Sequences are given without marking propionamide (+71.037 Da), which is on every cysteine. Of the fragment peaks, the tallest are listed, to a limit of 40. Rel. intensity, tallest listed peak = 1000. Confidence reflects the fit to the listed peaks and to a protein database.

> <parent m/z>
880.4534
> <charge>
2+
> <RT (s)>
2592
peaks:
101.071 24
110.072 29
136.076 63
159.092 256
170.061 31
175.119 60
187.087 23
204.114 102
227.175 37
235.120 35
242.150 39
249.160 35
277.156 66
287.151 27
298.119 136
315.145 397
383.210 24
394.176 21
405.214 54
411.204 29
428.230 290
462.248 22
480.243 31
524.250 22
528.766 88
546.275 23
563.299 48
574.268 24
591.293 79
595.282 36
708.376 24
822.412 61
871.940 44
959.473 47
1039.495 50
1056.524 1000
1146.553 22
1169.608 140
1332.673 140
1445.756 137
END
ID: WQLYIPHNLAYGER
Conf.: near certain
Competing matches: -
Molecular formula: C83H118N22O21 | Monoisotopic mass: 1758.8842 Da | Precursor mass error: +4.6 ppm | Explained intensity: 92% | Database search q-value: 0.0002 | Neutral mass: 1758.892 Da | Residues whose order the peaks leave open: W1-Q2, N8-L9, Y11-E13
Interpreted peaks: immonium Q 101.071; immonium H 110.072; immonium Y 136.076; immonium W 159.092; y_1 175.119; PH internal 235.120; QL internal 242.150; LY-CO internal 249.160; LY internal 277.156; a_2 287.151; b_2-NH3 298.119; b_2 315.145; QLY internal 405.214; b_3-NH3 411.204; b_3 428.230; IPHN internal 462.248; y_8 2+ 480.243; y_4 524.250; y_9 2+ 528.766; a_4 563.299; b_4-NH3 574.268; b_4 591.293; y_5 595.282; y_7 822.412; precursor-NH3 2+ 871.940; y_8 959.473; y_9-NH3 1039.495; y_9 1056.524; y_10 1169.608; y_11 1332.673; y_12 1445.756

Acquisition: enzyme=trypsin. Acquired on Q Exactive.